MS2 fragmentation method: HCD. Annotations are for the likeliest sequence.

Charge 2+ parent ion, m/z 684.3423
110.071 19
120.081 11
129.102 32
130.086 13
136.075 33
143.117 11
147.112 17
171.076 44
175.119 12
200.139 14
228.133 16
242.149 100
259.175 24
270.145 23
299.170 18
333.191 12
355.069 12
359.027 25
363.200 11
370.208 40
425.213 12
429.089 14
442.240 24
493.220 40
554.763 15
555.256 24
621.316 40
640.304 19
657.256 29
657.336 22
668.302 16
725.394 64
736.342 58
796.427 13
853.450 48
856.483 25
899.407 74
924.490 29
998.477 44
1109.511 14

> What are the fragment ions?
{"y1-H2O": 129.102, "y1-NH3": 130.086, "imm(Y)": 136.075, "y1": 147.112, "int(QV-CO)": 200.139, "int(QV)": 228.133, "b3": 242.149, "int(GLQ)": 299.170, "y2": 333.191, "b4": 370.208, "y3": 493.220, "y8-NH3^2": 555.256, "y4": 621.316, "y10-NH3^2": 640.304, "y5": 736.342, "y6": 899.407, "y7": 998.477, "y8-NH3": 1109.511}

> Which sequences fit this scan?
AGLQVYN(+0.98)KC(+57.02)WK
Confidence: 0.99